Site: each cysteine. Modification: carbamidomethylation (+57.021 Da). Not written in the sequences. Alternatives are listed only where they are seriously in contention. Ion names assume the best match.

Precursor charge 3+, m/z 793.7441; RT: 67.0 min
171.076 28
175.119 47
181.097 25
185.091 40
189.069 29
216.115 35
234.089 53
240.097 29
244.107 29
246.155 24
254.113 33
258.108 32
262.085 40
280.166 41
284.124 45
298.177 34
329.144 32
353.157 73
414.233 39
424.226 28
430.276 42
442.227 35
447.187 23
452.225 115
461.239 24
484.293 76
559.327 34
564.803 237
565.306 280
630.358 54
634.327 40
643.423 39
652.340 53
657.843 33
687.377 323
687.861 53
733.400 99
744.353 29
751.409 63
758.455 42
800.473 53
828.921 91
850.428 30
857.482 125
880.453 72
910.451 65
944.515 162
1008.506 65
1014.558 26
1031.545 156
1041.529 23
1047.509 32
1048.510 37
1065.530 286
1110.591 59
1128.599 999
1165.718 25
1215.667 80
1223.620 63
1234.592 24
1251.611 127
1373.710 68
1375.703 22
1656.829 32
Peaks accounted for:
| m/z | ion |
|---|---|
| 175.119 | y1 +R |
| 246.155 | y2 +A |
| 430.276 | y4 +IA |
| 280.166 | y5++ +E |
| 630.358 | y6 +A |
| 687.377 | y7 +G |
| 857.482 | y9 +GI |
| 944.515 | y10 +S |
| 1031.545 | y11 +S |
| 1128.599 | y12 +P |
| 564.803 | y12++ |
| 657.843 | y13++ +W |
| 353.157 | b3 +TNH |
| 452.225 | b4 +V |
| 565.306 | b5 +I |
| 652.340 | b6 +S |
| 751.409 | b7 +V |
| 880.453 | b8 +E |
| 1008.506 | b9 +Q |
| 1065.530 | b10 +G |
| 1251.611 | b11 +W |
| 1110.591 | y12-H2O |
| 634.327 | b6-H2O |
| 733.400 | b7-H2O |
| 1048.510 | b10-NH3 |
| 1234.592 | b11-NH3 |
| 1223.620 | a11 |
| 185.091 | internal PS |
| 216.115 | internal GW-CO |
| 240.097 | internal EQ-H2O |
| 244.107 | internal GW |
| 258.108 | internal EQ |
| 329.144 | internal PSSG |
| 442.227 | internal PSSGI |
Candidates, best first:
* TNHVISVEQGWPSSGIGAEIAAR [0.90]
Mods: none
Calculated monoisotopic mass: 2378.1979 Da
Share of listed intensity explained: 76%
Backbone bonds with an ion: 18 of 22
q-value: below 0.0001
Organism: Nasonia vitripennis
Residues the ladder does not order: T1-H3, G15-I16, I20-A21
Probable second peptide in the scan: CTPTVYPADPFDANADAGVLRK, charge 3, m/z 793.39; its peaks: b2 262.085, y6 643.423, y7 758.455, y13 1373.710, y16 1656.829

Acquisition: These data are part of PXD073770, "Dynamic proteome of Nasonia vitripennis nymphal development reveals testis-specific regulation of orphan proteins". The sample analysed here came from Nasonia vitripennis. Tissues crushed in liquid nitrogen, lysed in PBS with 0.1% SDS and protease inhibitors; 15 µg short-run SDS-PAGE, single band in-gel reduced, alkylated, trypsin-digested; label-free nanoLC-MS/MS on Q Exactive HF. Digested with trypsin. The peptides were measured on Q Exactive HF.